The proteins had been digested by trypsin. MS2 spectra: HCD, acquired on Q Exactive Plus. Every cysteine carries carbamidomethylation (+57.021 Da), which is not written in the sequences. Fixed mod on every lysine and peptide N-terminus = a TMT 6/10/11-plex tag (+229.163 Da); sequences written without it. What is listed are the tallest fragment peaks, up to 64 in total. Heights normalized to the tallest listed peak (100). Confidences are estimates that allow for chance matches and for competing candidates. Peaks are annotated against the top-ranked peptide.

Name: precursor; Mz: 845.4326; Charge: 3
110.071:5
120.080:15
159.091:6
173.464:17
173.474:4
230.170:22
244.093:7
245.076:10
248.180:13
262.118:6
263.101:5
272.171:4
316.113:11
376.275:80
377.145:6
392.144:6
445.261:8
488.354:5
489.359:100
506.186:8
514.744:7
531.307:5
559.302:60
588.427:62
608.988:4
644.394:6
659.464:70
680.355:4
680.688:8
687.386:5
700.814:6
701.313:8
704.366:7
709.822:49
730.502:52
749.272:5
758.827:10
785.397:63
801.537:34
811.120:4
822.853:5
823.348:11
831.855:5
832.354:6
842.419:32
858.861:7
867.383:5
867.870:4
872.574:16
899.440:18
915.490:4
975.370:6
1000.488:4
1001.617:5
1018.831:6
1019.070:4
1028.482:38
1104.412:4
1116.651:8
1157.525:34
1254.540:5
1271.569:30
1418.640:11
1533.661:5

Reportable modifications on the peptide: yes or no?
Nope.

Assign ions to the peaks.
- 489.359: y2
- 376.275: y1
- 659.464: y4
- 785.397: b5
- 588.427: y3
- 559.302: b3
- 730.502: y5
- 1028.482: b8
- 1157.525: b9
- 801.537: y6
- 842.419: b6
- 1271.569: b10
- 230.170: tag ion
- 899.440: b7
- 872.574: y7
- 120.080: Imm-F
- 316.113: int. GEE
- 1418.640: b11
- 245.076: int. DE
- 445.261: b2
- 1116.651: y9
- 506.186: int. ENFD
- 244.093: int. EN
- 392.144: int. FDE
- 262.118: int. NF
- 377.145: int. NFD
- 1001.617: y8
- 531.307: a3
- 263.101: int. FD
- 1254.540: b10-NH3
- 1533.661: b12
- 1000.488: a8

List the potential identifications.
1) TNNPEGGEENFDEAAAAVLK | 99%

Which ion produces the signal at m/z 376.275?
The peak at m/z 376.275 is y1: the last residue (K), charge 1+.